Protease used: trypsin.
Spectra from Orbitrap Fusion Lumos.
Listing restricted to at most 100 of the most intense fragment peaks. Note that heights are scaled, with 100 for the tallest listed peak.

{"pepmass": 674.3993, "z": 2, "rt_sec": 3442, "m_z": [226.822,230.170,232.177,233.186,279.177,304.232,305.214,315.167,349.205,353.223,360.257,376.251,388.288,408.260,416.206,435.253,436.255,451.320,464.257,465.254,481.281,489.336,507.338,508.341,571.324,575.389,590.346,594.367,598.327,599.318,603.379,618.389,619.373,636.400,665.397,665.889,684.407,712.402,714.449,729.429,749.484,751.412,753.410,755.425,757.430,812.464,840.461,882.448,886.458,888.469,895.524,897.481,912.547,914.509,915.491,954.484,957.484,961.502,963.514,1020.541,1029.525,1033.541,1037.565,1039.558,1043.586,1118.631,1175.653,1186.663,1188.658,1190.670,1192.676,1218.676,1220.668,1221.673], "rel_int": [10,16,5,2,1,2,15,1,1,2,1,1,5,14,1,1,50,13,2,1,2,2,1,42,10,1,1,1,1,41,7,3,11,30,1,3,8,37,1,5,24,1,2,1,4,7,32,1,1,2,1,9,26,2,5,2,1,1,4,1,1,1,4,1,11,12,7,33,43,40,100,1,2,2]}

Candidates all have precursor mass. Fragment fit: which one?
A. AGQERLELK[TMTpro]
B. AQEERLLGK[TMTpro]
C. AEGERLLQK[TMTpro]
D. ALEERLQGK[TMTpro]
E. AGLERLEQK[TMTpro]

ALEERLQGK[TMTpro], labeled D.

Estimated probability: 0.95
Fragment assignments: {"508.341": "y2", "599.318": "b5", "712.402": "b6", "840.461": "b7", "636.400": "y3", "749.484": "y4", "305.214": "cleaved tag", "451.320": "y1", "619.373": "y3-NH3", "571.324": "a5", "897.481": "b8", "684.407": "a6", "812.464": "a7", "618.389": "y3-H2O", "665.889": "precursor-NH3^2", "665.397": "precursor-H2O^2"}